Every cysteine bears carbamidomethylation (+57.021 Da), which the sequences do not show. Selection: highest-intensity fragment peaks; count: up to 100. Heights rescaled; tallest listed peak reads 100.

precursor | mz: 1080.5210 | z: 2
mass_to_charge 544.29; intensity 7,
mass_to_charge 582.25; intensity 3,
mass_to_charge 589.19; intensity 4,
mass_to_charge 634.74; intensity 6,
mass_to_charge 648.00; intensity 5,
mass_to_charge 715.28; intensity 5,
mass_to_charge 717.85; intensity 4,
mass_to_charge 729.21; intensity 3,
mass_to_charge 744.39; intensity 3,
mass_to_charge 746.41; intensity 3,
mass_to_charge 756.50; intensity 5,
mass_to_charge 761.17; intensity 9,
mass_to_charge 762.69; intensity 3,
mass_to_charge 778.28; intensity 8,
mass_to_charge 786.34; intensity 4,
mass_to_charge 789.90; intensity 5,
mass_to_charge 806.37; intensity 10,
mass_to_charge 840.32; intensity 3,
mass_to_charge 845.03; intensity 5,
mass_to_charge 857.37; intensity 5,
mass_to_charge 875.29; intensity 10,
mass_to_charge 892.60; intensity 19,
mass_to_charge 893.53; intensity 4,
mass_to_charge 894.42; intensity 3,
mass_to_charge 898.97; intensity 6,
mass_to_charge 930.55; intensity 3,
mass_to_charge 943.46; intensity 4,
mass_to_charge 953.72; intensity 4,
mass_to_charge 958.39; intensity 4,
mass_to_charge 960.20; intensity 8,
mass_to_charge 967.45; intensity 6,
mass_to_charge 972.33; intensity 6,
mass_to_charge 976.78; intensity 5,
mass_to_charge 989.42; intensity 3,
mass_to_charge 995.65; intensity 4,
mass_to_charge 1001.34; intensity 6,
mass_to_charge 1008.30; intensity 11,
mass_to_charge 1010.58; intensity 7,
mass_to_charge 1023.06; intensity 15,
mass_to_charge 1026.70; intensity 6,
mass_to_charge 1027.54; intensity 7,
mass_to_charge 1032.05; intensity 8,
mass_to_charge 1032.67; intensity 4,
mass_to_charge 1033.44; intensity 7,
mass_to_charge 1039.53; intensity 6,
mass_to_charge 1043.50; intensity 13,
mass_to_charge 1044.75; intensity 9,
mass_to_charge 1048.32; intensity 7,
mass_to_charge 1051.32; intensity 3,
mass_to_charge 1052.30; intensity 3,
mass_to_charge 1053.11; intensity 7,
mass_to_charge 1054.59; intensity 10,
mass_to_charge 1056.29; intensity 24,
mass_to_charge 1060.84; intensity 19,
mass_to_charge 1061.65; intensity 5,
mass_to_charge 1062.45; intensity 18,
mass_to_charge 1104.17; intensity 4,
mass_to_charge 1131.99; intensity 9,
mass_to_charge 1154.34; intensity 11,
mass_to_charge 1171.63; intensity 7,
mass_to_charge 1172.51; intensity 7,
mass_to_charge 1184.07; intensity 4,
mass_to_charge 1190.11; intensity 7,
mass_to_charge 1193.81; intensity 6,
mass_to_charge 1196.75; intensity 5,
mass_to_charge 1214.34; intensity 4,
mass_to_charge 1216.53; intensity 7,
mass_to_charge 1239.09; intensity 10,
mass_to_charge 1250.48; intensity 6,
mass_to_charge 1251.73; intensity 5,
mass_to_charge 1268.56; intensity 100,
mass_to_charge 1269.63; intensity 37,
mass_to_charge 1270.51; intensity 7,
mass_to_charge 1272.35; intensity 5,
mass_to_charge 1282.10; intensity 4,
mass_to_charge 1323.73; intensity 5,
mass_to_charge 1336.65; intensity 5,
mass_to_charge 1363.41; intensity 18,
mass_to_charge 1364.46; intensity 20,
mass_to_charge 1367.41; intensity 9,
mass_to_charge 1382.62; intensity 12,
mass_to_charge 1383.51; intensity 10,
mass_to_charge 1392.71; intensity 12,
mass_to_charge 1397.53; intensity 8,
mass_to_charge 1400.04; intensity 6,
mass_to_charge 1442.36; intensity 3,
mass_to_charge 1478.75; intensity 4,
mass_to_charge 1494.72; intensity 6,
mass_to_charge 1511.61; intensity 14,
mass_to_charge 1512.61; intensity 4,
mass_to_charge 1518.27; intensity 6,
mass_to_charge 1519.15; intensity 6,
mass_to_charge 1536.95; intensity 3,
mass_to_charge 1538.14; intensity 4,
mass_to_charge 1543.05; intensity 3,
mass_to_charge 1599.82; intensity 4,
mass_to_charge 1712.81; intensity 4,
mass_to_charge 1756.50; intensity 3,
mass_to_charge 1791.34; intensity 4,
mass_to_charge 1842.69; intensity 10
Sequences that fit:
#1 DKEYLENPPPSEAELETAK, 0.99
Modifications: none | Elemental formula: C94H146N22O36 | Calculated mass: 2159.0270 Da | Precursor error: +0.2 ppm | Cleavages seen: 6 of 18 | Taxon: Ceratopteris richardii
Interpreted peaks: 634.74 y_12²⁺, 744.39 y_7-NH3, 761.17 b_6-NH3, 778.28 b_6, 875.29 b_7-NH3, 972.33 b_8-NH3, 989.42 b_8, 1023.06 y_18²⁺, 1171.63 y_11, 1250.48 y_12-H2O, 1268.56 y_12, 1269.63 y_12 13C, 1382.62 y_13, 1383.51 y_13 13C, 1494.72 y_14-NH3, 1511.61 y_14, 1512.61 y_14 13C, 1712.81 b_15

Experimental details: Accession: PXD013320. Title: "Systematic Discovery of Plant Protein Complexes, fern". The biological source of the sample is Ceratopteris richardii. Sample details: run type: fraction series; material: frond extract; extract: native extract, size exclusion chromatography. The protein sample was treated with trypsin for digestion. The peptides were measured on Orbitrap Fusion. Fragment masses are of low resolution, good to about 0.5 m/z.